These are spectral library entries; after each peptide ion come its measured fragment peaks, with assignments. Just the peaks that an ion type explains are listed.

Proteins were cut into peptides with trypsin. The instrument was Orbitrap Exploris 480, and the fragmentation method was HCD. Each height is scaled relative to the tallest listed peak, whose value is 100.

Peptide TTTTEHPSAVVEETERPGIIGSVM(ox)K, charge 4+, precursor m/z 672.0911
110.071 [49] imm. H | 129.102 [32] y1-H2O+ | 130.086 [100] y1-NH3+ | 147.113 [19] y1+ | 159.077 [11] internal-SA |
175.108 [77] a2+ | 185.092 [27] b2-H2O+ | 201.123 [21] internal-VE-CO | 203.102 [56] b2+ | 229.118 [14] internal-VE |
230.150 [18] y2-CH4SO+ | 239.114 [6] internal-EH-CO | 249.098 [7] internal-EH-H2O | 256.129 [7] internal-PSA | 267.109 [13] internal-EH |
276.137 [7] y2-H2O+ | 286.139 [11] b3-H2O+ | 294.148 [26] y2+ | 355.197 [10] internal-PSAV | 368.156 [7] internal-TEH |
469.203 [28] internal-TTEH | 537.269 [12] y5+ | 620.354 [8] y12-CH4SO++ | 650.354 [8] y6+ | 652.357 [18] y12++ |
684.879 [14] y13-CH4SO++ | 716.877 [36] y13++ | 718.038 [15] y20+++ | 749.399 [30] y14-CH4SO++ | 772.396 [10] y14-H2O++ |
781.398 [56] y14++ | 794.735 [12] y22+++ | 798.932 [19] y15-CH4SO++ | 822.420 [13] y15-NH3++ | 828.419 [54] y23+++ |
830.930 [31] y15++ | 853.515 [7] y9-CH4SO+ | 862.099 [13] y24+++ | 880.467 [9] y16++ | 915.983 [8] y17++ |
917.507 [9] y9+ | 924.442 [6] b17-H2O++ | 926.415 [20] b9+ | 959.503 [10] y18++ | 976.027 [38] y19-CH4SO++ |
999.019 [9] y19-H2O++ | 999.526 [13] y19-H2O++ iso1 | 1008.027 [60] y19++ | 1025.490 [29] b10+ | 1124.568 [12] b11+
How sure: 99%

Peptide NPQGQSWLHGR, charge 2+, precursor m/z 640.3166
110.071 [6] imm. H | 175.119 [6] y1+ | 184.108 [9] a2+ | 186.087 [2] internal-QG | 195.076 [8] b2-NH3+ |
198.123 [3] internal-PQ-CO | 212.103 [7] b2+ | 226.118 [14] internal-PQ | 232.140 [34] y2+ | 283.140 [4] internal-PQG |
322.151 [8] b3-H2O+ | 323.134 [16] b3-NH3+ | 340.161 [15] b3+ | 351.189 [1] y3-H2O+ | 352.172 [5] y3-NH3+ |
369.199 [35] y3+ | 380.155 [6] b4-NH3+ | 397.183 [4] b4+ | 411.200 [4] internal-PQGQ | 442.230 [1] y7++ |
470.740 [4] y8++ | 482.283 [22] y4+ | 508.213 [4] b5-NH3+ | 525.763 [11] y9-H2O++ | 526.257 [20] y9-NH3++ |
534.769 [6] y9++ | 574.293 [4] y10-H2O++ | 574.785 [7] y10-NH3++ | 583.296 [54] y10++ | 595.248 [2] b6-NH3+ |
612.272 [3] b6+ | 631.311 [7] p-H2O++ | 631.803 [15] p-NH3++ | 668.362 [18] y5+ | 738.371 [2] y6-NH3+ |
755.394 [31] y6+ | 865.441 [2] y7-H2O+ | 866.431 [2] y7-NH3+ | 883.450 [16] y7+ | 911.438 [1] b8+ |
922.461 [3] y8-H2O+ | 923.445 [9] y8-NH3+ | 940.473 [100] y8+ | 1048.495 [2] b9+ | 1050.516 [2] y9-H2O+ |
1051.507 [10] y9-NH3+ | 1068.531 [28] y9+ | 1165.594 [1] y10+
How sure: 99%

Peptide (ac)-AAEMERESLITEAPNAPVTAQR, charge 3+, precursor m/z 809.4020
167.081 [7] b2-H2O+ | 175.119 [16] y1+ | 185.092 [9] b2+ | 314.135 [7] b3+ | 468.745 [6] y9-NH3++ |
475.262 [8] y4+ | 477.260 [23] y9++ | 521.237 [10] b9-H2O++ | 628.302 [8] b11-H2O++ | 671.381 [46] y6+ |
742.416 [7] y7+ | 856.460 [13] y8+ | 946.394 [11] b8+ | 953.515 [100] y9+ | 1024.549 [9] y10+ |
1059.475 [43] b9+ | 1144.571 [7] a10+ | 1172.564 [20] b10+ | 1254.645 [6] y12+ | 1402.655 [14] b12+ |
1473.685 [22] b13+
How sure: 99%